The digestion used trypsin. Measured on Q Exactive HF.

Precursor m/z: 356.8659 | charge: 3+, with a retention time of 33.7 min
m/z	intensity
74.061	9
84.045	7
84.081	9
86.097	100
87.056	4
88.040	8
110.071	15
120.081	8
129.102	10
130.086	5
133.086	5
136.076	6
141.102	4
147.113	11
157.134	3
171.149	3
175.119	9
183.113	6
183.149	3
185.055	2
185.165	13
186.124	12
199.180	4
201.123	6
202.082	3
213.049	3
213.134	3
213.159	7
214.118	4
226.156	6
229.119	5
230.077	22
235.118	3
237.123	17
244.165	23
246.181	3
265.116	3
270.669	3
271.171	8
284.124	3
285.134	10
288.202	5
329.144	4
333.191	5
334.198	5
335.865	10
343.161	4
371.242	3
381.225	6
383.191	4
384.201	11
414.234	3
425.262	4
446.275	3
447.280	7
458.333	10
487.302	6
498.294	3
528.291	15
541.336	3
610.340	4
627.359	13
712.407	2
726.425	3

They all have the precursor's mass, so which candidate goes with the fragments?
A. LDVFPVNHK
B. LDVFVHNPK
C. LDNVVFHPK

C (LDNVVFHPK). Count of matched b and y ions: 3 for A, 4 for B and 9 for C.

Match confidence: 99%
Fragment annotation:
147.113: y1
74.061: y1(2+)
244.165: y2
381.225: y3
528.291: y4
627.359: y5
726.425: y6
229.119: b2
343.161: b3
129.102: y1-H2O
130.086: y1-NH3
226.156: y2-H2O
610.340: y5-NH3
201.123: a2
186.124: internal NV-CO
202.082: internal DN-CO
214.118: internal NV
230.077: internal DN
235.118: internal HP
285.134: internal FH
329.144: internal DNV
384.201: internal VFH
84.081: Imm-K-NH3
86.097: Imm-L/I
87.056: Imm-N
88.040: Imm-D
110.071: Imm-H
120.081: Imm-F